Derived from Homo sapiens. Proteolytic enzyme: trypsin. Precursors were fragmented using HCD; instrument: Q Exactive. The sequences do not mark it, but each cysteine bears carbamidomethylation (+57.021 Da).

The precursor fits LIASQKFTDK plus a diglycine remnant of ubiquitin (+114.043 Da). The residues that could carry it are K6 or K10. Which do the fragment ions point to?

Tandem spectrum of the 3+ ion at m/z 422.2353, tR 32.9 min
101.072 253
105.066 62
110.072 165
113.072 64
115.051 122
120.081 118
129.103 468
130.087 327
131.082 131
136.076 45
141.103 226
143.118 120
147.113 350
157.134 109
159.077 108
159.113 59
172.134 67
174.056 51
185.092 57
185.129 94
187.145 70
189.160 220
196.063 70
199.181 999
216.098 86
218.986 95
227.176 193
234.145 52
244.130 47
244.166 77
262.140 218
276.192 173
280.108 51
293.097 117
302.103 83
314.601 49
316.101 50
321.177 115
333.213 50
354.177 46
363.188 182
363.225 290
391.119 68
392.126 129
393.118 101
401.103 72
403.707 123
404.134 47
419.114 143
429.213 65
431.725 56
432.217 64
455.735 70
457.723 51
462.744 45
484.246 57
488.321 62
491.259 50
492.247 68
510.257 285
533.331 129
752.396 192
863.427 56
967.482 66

Localization to K6 is in line with y1 at 147.113, y2 at 262.140 and y4 at 510.257; localization to K10 is not. The modified site is K6, giving LIASQK[GG]FTDK.

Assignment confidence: 99%
Ions assigned: 147.113 = y1; 262.140 = y2; 363.188 = y3; 510.257 = y4; 752.396 = y5; 967.482 = y7; 484.246 = y7++; 227.176 = b2; 129.103 = y1-H2O; 130.087 = y1-NH3; 244.130 = y2-H2O; 492.247 = y4-H2O; 863.427 = y6-NH3; 431.725 = y6-H2O++; 432.217 = y6-NH3++; 199.181 = a2; 491.259 = int K[GG]FT; 101.072 = imm. Q; 120.081 = imm. F